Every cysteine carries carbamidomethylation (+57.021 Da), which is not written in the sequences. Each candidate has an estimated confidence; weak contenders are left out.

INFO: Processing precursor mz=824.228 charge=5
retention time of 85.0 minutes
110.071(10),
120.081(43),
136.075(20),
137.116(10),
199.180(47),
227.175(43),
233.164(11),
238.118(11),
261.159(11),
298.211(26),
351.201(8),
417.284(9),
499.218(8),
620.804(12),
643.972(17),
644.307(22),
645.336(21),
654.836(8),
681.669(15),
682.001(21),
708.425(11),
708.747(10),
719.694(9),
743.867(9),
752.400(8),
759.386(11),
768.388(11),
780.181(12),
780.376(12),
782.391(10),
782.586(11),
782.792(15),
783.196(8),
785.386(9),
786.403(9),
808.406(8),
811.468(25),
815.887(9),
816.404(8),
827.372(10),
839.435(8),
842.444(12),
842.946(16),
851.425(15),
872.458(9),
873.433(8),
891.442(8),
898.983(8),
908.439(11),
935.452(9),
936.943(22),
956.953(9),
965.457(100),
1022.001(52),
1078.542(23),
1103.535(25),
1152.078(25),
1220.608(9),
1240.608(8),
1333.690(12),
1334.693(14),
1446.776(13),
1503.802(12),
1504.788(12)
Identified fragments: 110.071: immonium H, 120.081: immonium F, 136.075: immonium Y, 199.180: a2, 227.175: b2, 233.164: internal LF-CO, 261.159: internal LF, 298.211: b3, 620.804: y10²⁺, 643.972: y17³⁺, 644.307: y17³⁺ M+1, 645.336: y5, 681.669: y18³⁺, 682.001: y18³⁺ M+1, 743.867: y12²⁺, 752.400: b13²⁺, 768.388: y20³⁺, 782.391: y6, 842.444: b15-H2O²⁺, 842.946: b15-NH3²⁺, 851.425: y14²⁺, 898.983: b16-H2O²⁺, 908.439: y15²⁺, 936.943: y16²⁺, 956.953: y17-NH3²⁺, 965.457: y17²⁺, 1022.001: y18²⁺, 1078.542: y19²⁺, 1103.535: y9, 1152.078: y20²⁺, 1240.608: y10, 1333.690: b11, 1334.693: b11 M+1, 1446.776: b12, 1503.802: b13
Rank 1: ILAFPQRQESYLGPTLFLLGGNSQFVHPSHHPEIMR, 90%
Modified residues: none
Calculated monoisotopic mass: 4116.1156 Da
Intensity explained: 72%
Bonds covered: 17 of 35
Protein match: sn-1-specific diacylglycerol lipase ABHD11 (ABHD11, Q8NFV4)
Position in protein: 237-272
Organism: Homo sapiens
Residues whose order the peaks leave open: F4-Y11, P14-L16, S23-Q24, F25-V26, P28-H30, P32-R36

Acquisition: Sample organism: Homo sapiens. The sample: extract: whole proteome; method: triplex SILAC (light/medium/heavy), basic reversed-phase fractionation, Q Exactive; silac mix: light lenalidomide 1 uM, medium lenalidomide 10 uM, heavy DMSO; fraction: 14. Proteins were subjected to digestion with trypsin. Fragmentation used: HCD.